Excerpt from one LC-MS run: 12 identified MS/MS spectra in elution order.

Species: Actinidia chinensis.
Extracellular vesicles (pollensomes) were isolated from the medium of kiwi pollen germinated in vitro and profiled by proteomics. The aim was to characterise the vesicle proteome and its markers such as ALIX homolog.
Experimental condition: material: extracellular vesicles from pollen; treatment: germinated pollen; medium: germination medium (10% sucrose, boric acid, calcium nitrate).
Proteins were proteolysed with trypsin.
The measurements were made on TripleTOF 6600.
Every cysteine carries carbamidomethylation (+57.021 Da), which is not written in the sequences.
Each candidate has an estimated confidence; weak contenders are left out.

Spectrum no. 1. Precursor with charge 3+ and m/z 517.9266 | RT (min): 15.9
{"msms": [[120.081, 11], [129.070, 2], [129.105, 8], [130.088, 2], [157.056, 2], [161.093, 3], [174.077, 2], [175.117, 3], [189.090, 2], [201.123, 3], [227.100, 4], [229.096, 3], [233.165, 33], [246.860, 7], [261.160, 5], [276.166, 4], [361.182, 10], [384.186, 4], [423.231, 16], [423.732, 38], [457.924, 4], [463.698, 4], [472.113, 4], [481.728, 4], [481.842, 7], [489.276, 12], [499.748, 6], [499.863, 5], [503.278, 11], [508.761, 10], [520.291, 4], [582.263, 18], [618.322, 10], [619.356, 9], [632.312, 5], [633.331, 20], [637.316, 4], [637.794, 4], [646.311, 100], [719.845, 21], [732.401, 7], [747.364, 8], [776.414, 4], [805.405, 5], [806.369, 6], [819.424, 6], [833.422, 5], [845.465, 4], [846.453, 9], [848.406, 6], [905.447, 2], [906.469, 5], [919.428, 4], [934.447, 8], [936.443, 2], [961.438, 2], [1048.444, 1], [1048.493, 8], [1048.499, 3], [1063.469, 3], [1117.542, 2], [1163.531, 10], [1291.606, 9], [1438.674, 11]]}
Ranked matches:
  LFKDEATEEKGER | 99%
Ion assignments: 120.081 imm F; 175.117 y1; 233.165 a2; 261.160 b2; 361.182 y3; 489.276 y4; 582.263 y10^2; 618.322 y5; 633.331 b5; 637.316 y11-H2O^2; 637.794 y11-NH3^2; 646.311 y11^2; 719.845 y12^2; 747.364 y6; 805.405 b7; 848.406 y7; 934.447 b8; 1048.493 y9; 1163.531 y10; 1291.606 y11; 1438.674 y12

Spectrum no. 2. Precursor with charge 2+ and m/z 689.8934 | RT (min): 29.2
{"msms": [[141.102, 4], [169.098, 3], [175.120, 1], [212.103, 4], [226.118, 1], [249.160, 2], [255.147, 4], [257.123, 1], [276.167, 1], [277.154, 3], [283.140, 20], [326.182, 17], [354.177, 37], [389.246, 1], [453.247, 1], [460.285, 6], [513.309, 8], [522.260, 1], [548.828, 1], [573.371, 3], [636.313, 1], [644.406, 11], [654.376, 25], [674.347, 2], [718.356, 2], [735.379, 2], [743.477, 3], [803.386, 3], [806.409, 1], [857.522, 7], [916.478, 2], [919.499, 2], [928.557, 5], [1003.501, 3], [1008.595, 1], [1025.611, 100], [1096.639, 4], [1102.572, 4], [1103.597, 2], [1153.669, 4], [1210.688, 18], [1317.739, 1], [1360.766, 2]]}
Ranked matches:
  APGGAPANVAIAITR | 99%
Ion assignments: 141.102 a2; 169.098 b2; 175.120 y1; 212.103 int(PGG); 226.118 b3; 255.147 a4; 276.167 y2; 283.140 b4; 326.182 a5; 354.177 b5; 389.246 y3; 453.247 int(PANVA); 460.285 y4; 513.309 y10^2; 548.828 y11^2; 573.371 y5; 636.313 b8; 644.406 y6; 654.376 y14^2; 718.356 b9-NH3; 735.379 b9; 743.477 y7; 806.409 b10; 857.522 y8; 919.499 b11; 928.557 y9; 1025.611 y10; 1096.639 y11; 1153.669 y12; 1210.688 y13

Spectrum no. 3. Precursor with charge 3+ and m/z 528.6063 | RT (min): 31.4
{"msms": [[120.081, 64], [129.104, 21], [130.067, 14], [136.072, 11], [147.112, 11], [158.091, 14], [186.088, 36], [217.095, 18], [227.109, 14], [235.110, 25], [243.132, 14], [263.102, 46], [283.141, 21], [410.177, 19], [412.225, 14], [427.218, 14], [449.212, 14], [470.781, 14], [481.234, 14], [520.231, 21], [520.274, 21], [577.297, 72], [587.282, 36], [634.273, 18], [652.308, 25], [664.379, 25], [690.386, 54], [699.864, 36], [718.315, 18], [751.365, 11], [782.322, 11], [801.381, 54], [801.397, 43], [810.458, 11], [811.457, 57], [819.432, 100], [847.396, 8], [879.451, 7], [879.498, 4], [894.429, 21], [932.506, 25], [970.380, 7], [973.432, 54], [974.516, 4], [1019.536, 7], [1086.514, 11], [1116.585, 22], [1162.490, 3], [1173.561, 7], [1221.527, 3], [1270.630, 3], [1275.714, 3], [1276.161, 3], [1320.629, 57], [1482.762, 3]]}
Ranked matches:
  ANPANPSIELGPEFK | 99%
Ion assignments: 120.081 imm F; 147.112 y1; 158.091 a2; 186.088 b2; 243.132 int(IE); 283.141 b3; 427.218 int(PSIE); 520.274 y4; 577.297 y5; 652.308 b7; 690.386 y6; 699.864 y13^2; 819.432 y7; 894.429 b9; 932.506 y8; 1019.536 y9; 1116.585 y10

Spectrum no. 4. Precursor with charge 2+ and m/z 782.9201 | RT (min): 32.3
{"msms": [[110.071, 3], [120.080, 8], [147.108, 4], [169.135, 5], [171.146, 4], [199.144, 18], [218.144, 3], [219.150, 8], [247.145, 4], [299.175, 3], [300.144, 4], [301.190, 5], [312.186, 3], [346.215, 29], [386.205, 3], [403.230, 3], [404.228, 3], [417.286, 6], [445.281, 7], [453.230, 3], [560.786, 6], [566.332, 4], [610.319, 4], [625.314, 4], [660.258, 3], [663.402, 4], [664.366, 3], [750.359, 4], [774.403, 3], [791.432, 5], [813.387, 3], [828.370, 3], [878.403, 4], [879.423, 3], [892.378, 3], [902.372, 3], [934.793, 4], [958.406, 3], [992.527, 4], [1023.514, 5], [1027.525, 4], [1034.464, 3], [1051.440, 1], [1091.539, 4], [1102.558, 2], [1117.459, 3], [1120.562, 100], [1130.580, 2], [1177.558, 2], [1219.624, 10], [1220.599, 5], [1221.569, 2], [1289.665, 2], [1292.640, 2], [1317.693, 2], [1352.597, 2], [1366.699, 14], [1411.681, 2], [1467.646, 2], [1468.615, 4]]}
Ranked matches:
  VVFVPNYNVSVAEK | 90%
Ion assignments: 120.080 imm F; 199.144 b2; 219.150 int(VF-CO); 247.145 int(VF); 346.215 b3; 417.286 a4; 445.281 b4; 560.786 y10^2; 610.319 y11^2; 774.403 parent-NH3^2; 1023.514 y9; 1102.558 b10-NH3; 1120.562 y10; 1219.624 y11; 1366.699 y12

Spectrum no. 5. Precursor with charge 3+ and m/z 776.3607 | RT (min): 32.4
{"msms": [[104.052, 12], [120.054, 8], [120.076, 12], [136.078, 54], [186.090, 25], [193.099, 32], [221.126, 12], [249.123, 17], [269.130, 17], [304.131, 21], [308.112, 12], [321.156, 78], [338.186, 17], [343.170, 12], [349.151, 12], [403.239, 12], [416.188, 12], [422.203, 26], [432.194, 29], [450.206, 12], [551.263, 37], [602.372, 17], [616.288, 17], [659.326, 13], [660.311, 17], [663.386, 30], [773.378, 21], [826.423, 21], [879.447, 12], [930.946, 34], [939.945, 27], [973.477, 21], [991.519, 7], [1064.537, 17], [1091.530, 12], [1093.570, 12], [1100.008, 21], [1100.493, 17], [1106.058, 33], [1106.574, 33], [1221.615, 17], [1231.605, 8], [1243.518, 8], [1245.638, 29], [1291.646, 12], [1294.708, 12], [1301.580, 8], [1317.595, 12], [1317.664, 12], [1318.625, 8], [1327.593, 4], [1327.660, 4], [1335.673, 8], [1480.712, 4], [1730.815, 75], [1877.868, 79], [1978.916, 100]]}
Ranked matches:
  GAGYTFGQDISEQFSHNNNLK | 90%
Ion assignments: 136.078 imm Y; 186.090 b3; 249.123 int(TF); 321.156 a4; 349.151 b4; 422.203 a5; 432.194 b5-H2O; 450.206 b5; 773.378 y13^2; 826.423 y7; 930.946 y16-NH3^2; 973.477 y8; 1100.008 y19^2; 1317.595 y11; 1730.815 y15; 1877.868 y16; 1978.916 y17

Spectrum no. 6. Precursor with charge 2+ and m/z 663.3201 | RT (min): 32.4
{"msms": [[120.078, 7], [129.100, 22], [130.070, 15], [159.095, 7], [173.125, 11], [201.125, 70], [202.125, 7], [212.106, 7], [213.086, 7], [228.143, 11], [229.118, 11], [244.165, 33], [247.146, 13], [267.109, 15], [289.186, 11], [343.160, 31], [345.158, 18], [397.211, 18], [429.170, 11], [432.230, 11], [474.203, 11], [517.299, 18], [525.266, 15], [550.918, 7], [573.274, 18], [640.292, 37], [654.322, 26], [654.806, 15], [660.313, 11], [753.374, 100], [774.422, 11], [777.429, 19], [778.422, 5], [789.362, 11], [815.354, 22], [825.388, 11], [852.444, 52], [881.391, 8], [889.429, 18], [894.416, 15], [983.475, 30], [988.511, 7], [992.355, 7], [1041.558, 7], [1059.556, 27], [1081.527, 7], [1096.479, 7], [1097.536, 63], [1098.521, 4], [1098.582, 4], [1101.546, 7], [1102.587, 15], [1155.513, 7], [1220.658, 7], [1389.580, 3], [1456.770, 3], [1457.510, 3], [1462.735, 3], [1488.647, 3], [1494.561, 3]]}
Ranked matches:
  DINMVLDQYSK | 99%
Ion assignments: 201.125 a2; 229.118 b2; 343.160 b3; 345.158 int(NMV); 397.211 y3; 474.203 b4; 525.266 y4; 573.274 b5; 640.292 y5; 654.322 parent-H2O^2; 654.806 parent-NH3^2; 753.374 y6; 852.444 y7; 983.475 y8; 1097.536 y9

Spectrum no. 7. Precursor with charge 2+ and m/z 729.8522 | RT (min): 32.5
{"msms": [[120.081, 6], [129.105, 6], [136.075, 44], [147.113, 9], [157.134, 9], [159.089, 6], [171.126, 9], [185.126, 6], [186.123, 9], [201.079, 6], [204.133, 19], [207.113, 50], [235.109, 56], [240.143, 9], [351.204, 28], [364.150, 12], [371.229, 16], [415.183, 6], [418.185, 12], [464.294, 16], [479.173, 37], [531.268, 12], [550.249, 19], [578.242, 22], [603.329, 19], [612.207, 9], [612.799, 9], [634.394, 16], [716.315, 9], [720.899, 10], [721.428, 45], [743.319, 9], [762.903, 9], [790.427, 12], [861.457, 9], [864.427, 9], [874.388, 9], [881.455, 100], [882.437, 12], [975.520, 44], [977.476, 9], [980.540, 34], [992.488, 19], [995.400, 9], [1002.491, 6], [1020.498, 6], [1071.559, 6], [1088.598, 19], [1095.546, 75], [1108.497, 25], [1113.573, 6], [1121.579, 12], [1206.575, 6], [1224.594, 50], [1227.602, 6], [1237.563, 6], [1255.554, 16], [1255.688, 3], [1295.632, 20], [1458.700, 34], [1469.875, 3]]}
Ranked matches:
  YAEDVCSGIIFGK | 99%
Ion assignments: 120.081 imm F; 136.075 imm Y; 147.113 y1; 186.123 y2-H2O; 204.133 y2; 207.113 a2; 235.109 b2; 351.204 y3; 364.150 b3; 371.229 int(SGII); 415.183 int(AEDV); 464.294 y4; 479.173 b4; 550.249 a5; 578.242 b5; 612.799 y11^2; 634.394 y6; 721.428 y7; 864.427 y8-NH3; 881.455 y8; 980.540 y9; 995.400 b9; 1095.546 y10; 1108.497 b10; 1206.575 y11-H2O; 1224.594 y11; 1237.563 b11-H2O; 1255.554 b11; 1295.632 y12; 1458.700 parent

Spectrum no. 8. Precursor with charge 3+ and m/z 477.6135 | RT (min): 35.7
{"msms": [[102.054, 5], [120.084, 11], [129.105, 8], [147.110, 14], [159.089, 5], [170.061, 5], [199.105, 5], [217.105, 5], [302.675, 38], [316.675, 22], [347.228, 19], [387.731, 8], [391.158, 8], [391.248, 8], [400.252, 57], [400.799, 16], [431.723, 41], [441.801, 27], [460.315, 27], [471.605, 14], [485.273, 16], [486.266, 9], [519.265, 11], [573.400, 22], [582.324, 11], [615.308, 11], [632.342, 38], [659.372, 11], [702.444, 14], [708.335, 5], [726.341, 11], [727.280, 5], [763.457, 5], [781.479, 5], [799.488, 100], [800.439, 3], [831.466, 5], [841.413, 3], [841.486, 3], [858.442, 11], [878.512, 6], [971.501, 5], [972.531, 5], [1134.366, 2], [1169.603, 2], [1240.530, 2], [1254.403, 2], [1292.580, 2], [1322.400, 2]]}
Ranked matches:
  LKNEFPELLSIK | 99%
Ion assignments: 102.054 imm E; 120.084 imm F; 316.675 b5^2; 347.228 y3; 391.248 y7-H2O^2; 400.252 y7^2; 460.315 y4; 471.605 parent-H2O^3; 485.273 b4; 486.266 b8^2; 573.400 y5; 615.308 b5-NH3; 632.342 b5; 659.372 y11^2; 702.444 y6; 781.479 y7-H2O; 799.488 y7; 841.413 b7-NH3; 858.442 b7

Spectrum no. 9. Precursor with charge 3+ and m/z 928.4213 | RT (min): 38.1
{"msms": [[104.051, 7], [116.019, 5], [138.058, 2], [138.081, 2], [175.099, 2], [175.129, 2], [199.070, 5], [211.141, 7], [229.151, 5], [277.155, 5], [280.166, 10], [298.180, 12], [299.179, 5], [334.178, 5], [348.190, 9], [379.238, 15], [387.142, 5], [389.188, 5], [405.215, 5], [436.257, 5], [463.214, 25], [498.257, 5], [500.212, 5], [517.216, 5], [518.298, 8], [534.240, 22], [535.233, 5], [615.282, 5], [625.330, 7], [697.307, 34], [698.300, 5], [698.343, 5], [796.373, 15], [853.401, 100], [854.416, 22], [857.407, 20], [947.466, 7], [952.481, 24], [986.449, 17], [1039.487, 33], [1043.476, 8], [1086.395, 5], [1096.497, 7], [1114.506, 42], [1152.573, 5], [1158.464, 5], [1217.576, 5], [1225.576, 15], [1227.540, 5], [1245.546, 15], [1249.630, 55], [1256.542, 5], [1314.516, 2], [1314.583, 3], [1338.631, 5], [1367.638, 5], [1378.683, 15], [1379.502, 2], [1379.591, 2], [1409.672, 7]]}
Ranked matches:
  LPEGMSLEEGAMCEPLSVGVYACQR | 99%
Ion assignments: 104.051 imm M; 211.141 b2; 334.178 int(VYA); 389.188 int(GMSL); 463.214 y3; 517.216 y4-NH3; 534.240 y4; 615.282 b6; 625.330 y11^2; 697.307 y5; 796.373 y6; 853.401 y7; 857.407 b8; 952.481 y8; 986.449 b9; 1039.487 y9; 1043.476 b10; 1096.497 b11-H2O; 1114.506 b11; 1152.573 y10; 1227.540 b12-H2O; 1245.546 b12; 1249.630 y11; 1378.683 y12

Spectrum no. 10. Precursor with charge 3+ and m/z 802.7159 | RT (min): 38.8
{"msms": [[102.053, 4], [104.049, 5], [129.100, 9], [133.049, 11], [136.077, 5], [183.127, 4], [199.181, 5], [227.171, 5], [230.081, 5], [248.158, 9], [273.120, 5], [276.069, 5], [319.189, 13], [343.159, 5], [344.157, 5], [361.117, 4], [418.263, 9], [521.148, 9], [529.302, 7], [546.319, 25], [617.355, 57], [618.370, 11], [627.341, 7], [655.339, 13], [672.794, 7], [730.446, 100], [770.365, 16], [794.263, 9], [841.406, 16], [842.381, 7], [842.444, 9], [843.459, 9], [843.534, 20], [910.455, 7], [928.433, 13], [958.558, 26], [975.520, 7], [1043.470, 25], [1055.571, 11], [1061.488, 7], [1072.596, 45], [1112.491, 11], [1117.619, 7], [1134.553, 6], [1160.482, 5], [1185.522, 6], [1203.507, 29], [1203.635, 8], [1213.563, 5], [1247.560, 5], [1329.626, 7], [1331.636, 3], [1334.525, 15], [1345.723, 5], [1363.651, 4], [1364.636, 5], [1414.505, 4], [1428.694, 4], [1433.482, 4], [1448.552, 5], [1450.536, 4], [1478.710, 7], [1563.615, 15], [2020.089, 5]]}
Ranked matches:
  ILGQGDADASDCMNDILAQVATK | 99%
Ion assignments: 129.100 y1-H2O; 199.181 a2; 227.171 b2; 248.158 y2; 343.159 int(NDI); 361.117 int(MND); 418.263 y4; 521.148 int(DCMN); 529.302 y5-NH3; 546.319 y5; 617.355 y6; 627.341 a7; 655.339 b7; 730.446 y7; 770.365 b8; 841.406 b9; 843.534 y8; 928.433 b10; 958.558 y9; 1043.470 b11; 1055.571 y10-NH3; 1072.596 y10; 1203.507 b12; 1203.635 y11; 1334.525 b13; 1363.651 y12; 1448.552 b14; 1478.710 y13; 1563.615 b15

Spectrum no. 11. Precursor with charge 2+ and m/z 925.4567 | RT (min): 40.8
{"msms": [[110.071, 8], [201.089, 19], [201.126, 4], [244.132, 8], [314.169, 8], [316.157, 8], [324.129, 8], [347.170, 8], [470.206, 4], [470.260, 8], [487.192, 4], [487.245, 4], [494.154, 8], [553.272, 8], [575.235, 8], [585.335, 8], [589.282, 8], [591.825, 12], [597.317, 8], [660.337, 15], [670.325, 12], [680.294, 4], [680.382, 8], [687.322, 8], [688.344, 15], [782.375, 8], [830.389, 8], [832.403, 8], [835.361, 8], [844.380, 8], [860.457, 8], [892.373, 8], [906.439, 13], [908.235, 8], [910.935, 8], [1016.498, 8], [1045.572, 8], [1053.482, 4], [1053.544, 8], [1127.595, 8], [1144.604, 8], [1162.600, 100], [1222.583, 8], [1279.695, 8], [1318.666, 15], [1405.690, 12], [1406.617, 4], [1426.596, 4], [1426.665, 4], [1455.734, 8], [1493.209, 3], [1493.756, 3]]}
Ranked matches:
  EALMSGVPSMSISLNWK | 90%
Ion assignments: 201.089 b2; 314.169 b3; 660.337 a7; 670.325 b7-H2O; 688.344 b7; 1144.604 y10-H2O; 1162.600 y10; 1318.666 y12; 1405.690 y13

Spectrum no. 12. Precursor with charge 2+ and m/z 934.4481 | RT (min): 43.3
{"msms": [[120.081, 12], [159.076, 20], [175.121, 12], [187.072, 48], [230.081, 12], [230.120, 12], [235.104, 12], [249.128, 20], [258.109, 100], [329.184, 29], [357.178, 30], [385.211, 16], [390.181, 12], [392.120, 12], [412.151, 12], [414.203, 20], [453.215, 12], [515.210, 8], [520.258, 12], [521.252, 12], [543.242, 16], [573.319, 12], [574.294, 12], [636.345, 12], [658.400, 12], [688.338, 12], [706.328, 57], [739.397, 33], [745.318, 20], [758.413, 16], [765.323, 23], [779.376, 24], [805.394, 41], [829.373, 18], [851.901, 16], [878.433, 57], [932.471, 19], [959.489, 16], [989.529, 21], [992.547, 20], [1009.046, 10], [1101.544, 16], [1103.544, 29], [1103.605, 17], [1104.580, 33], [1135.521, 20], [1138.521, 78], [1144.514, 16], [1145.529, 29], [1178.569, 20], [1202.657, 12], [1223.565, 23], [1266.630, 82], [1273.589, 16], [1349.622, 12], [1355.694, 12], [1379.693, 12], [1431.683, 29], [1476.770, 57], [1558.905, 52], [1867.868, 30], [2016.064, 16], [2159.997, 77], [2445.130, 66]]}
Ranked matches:
  SSGCPLYNAIVWMDVR | 99%
Ion assignments: 175.121 y1; 392.120 b4; 520.258 y4; 706.328 y5; 765.323 b7; 805.394 y6; 989.529 y8; 1145.529 b11-NH3; 1266.630 y10; 1379.693 y11; 1476.770 y12